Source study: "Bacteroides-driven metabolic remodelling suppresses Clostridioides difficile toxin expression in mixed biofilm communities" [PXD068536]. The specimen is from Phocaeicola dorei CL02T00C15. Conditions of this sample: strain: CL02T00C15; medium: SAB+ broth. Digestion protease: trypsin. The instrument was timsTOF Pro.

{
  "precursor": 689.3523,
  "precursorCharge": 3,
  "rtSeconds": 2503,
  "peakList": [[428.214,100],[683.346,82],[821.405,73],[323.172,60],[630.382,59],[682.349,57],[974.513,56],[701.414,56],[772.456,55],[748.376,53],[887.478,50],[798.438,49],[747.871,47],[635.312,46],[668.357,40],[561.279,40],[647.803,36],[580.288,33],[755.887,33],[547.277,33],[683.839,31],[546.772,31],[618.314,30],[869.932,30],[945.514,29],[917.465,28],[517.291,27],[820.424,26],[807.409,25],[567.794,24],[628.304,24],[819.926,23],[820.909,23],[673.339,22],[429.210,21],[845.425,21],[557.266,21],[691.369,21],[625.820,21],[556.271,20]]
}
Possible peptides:
1) IKELNEAFM[+15.9949]SDAALQIEK [0.90]
Modifications: oxidation on M9
Calculated mass: 2065.0402 Da
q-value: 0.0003
From protein: Histone H1 (CE91St7_31590, A0A076J7J6)
Location: 8-25
Residues whose order the peaks leave open: I1-A7, Q15-K18
Fragment matches: 428.214 is int(LNEA), 517.291 is y4, 546.772 is b9 2+, 547.277 is b9 2+ isotope, 561.279 is y10 2+, 630.382 is y5, 647.803 is b11 2+, 683.346 is parent-H2O 3+, 701.414 is y6, 772.456 is y7, 798.438 is b7, 887.478 is y8, 945.514 is b8, 974.513 is y9